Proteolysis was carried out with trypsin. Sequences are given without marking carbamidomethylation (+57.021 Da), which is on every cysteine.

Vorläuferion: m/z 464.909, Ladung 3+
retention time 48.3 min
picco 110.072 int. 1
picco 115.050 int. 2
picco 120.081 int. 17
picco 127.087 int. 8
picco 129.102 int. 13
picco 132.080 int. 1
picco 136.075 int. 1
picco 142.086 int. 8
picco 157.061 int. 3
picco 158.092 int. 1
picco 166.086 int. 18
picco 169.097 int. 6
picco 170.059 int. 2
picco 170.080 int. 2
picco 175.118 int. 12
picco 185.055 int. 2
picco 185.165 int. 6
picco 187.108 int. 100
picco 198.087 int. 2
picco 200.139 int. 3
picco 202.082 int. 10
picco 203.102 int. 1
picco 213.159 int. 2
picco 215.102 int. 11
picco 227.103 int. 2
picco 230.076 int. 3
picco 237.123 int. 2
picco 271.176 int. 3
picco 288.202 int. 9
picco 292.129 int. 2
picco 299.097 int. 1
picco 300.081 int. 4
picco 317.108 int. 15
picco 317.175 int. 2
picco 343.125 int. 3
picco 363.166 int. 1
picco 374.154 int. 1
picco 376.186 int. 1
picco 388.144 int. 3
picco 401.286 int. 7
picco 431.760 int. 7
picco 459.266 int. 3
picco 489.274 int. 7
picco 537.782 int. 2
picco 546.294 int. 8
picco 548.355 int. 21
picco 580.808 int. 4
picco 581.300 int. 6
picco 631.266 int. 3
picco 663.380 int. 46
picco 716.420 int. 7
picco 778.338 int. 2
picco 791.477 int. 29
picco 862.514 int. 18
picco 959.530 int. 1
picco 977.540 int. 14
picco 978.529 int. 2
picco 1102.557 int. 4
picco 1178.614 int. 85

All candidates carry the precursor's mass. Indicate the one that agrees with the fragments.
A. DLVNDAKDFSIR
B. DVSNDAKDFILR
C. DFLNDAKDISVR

Choice B (DVSNDAKDFILR).

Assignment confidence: almost certain
Peak labels:
imm(F): 120.081
y1-NH3: 158.092
y1: 175.118
a2: 187.108
internal AK: 200.139
internal SN: 202.082
b2: 215.102
internal ND: 230.076
y2-NH3: 271.176
y2: 288.202
internal SND-H2O: 299.097
internal SND: 317.108
internal DFI: 376.186
internal SNDA: 388.144
y3: 401.286
y7++: 431.760
y8++: 489.274
y9-NH3++: 537.782
y9++: 546.294
y4: 548.355
y10-H2O++: 580.808
y10-NH3++: 581.300
y5: 663.380
y6: 791.477
y7: 862.514
y8-H2O: 959.530
y8: 977.540
y10: 1178.614